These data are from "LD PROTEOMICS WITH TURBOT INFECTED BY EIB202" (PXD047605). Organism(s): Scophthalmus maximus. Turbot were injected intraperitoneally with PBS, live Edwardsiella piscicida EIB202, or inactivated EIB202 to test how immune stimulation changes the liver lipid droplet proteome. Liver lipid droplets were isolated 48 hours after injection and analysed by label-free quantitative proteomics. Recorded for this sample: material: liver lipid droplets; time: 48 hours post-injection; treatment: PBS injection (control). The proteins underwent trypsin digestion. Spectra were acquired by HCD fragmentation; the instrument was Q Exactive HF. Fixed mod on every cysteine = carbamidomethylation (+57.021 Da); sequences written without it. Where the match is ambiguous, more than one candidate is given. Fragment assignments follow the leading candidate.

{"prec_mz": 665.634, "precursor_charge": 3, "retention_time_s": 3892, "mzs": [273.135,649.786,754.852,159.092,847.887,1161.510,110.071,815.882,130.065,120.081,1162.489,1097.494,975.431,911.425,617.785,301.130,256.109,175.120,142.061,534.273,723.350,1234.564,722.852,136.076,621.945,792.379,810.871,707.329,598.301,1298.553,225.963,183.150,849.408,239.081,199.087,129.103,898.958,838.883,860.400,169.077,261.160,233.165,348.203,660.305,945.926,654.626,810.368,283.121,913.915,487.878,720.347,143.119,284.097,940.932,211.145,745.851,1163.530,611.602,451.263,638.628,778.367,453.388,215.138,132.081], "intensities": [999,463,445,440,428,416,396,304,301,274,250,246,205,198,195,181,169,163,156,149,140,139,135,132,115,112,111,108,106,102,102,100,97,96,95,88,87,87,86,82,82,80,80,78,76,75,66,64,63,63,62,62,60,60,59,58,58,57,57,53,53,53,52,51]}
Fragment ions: 175.120 y(1), 451.263 y(3), 598.301 y(4), 860.400 y(6), 975.431 y(7), 1161.510 y(8), 1298.553 y(9), 649.786 y(9) 2+, 754.852 y(11) 2+, 847.887 y(13) 2+, 940.932 y(14) 2+, 301.130 b(2), 911.425 y(7)-CH4SO, 1234.564 y(9)-CH4SO, 617.785 y(9)-CH4SO 2+, 722.852 y(11)-CH4SO 2+, 745.851 y(11)-H2O 2+, 810.368 y(12)-H2O 2+, 810.871 y(12)-NH3 2+, 815.882 y(13)-CH4SO 2+, 838.883 y(13)-H2O 2+, 283.121 b(2)-H2O, 284.097 b(2)-NH3, 273.135 a(2), 183.150 internal PI-CO, 211.145 internal PI, 348.203 internal PIH, 110.071 imm H, 120.081 imm F, 136.076 imm Y, 159.092 imm W, 723.350 y(11)-CH4SO 2+ isotope
Best match: NWGEPIHWDFDM(+15.99)YIR - 99%
Mods: oxidation on M12
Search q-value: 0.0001